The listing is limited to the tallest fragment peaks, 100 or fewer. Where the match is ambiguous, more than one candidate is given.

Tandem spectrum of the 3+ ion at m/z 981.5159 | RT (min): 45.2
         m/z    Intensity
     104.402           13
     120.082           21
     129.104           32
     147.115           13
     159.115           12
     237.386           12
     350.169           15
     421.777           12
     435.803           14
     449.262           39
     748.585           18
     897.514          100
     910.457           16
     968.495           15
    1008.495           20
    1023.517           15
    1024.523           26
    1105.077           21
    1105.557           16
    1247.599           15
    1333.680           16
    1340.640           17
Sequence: FEKDTILYFREMMDLLPPAESGIVK
Chance of being right: 0.60
Observed mass: 2941.526 Da
Annotated peaks: 897.51 y9, 449.26 y9++, 129.10 y1-H2O, 1105.08 y19++, 120.08 immonium F, 1340.64 b23-NH3++, 1023.52 b16++, 147.12 y1

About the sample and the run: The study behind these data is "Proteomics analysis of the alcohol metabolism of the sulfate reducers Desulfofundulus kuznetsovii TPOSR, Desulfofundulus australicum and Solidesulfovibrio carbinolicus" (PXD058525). Experimental condition: material: cells; genotype: wild type; treatment: electron donor: ethanol; dose: 20 mM; medium: sulfate basal medium with cobalt and vitamin B12; time: mid-exponential phase. The peptides come from proteins digested with trypsin. The spectra come from Orbitrap Exploris 480, and fragmentation was by HCD.